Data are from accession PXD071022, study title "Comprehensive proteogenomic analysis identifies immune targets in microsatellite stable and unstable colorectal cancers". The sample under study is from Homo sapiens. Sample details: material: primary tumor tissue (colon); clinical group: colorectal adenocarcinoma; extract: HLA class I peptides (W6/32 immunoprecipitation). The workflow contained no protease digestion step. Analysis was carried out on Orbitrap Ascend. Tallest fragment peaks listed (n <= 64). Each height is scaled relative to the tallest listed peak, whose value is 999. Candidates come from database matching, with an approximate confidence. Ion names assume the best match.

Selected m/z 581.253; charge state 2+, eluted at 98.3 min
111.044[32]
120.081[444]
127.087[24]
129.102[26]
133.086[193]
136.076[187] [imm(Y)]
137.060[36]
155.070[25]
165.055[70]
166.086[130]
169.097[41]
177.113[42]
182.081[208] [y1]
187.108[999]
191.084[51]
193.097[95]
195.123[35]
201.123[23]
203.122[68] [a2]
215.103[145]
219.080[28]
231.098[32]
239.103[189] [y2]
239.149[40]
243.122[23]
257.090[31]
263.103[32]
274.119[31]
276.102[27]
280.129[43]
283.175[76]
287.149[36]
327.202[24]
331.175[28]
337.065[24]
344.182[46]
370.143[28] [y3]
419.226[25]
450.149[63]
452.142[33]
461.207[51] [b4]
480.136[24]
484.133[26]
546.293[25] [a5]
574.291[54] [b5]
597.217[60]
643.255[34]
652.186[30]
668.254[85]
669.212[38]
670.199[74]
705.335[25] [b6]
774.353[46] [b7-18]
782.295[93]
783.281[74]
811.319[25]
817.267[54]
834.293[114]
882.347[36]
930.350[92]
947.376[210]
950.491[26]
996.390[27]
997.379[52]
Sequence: MVTEIMSMGY, confident
Formula: C49H80N10O16S3 | Explained intensity: 17% | Backbone bonds with an ion: 6 of 9 | Protein: UV excision repair protein RAD23 homolog B (RAD23B, P54727) | Taxon: Homo sapiens | Neutral mass: 1160.491 Da